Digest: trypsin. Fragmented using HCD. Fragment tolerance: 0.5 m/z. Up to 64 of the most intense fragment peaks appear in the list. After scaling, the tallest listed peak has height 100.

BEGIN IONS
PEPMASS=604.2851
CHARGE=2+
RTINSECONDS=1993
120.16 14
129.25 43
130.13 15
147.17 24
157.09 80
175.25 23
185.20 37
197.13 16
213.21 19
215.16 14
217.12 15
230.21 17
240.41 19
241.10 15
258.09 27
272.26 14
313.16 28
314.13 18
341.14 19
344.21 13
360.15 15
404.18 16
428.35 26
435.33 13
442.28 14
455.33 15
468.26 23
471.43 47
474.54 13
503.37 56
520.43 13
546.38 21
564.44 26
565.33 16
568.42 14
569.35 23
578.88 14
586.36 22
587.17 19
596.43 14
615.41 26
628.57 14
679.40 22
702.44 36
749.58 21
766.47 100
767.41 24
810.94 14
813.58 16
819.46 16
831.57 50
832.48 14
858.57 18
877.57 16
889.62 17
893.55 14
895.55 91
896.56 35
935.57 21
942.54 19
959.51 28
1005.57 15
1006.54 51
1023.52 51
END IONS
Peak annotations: 175.25 [y1 +R], 435.33 [y3 +M(ox)L], 564.44 [y4 +E], 679.40 [y5 +D], 766.47 [y6 +S], 895.55 [y7 +E], 1023.52 [y8 +Q], 185.20 [b2 +AL], 313.16 [b3 +Q], 442.28 [b4 +E], 546.38 [y4-H2O], 1006.54 [y8-NH3], 157.09 [a2 or y1-H2O], 1005.57 [y8-H2O or a9], 767.41 [y6 M+1], 896.56 [y7 M+1]
Sequence: ALQESDEM(ox)LR
ID confidence: very strong
Other possibilities: nothing close
Formula: C48H82N14O20S; Calculated mass: 1206.5551 Da; Explained intensity: 39%; Source protein: Hexagonally packed intermediate-layer surface protein (hpi, P56867); Taxon: Deinococcus radiodurans; Observed mass: 1206.556 Da; Order taken from the database: A1-L2, M8-L9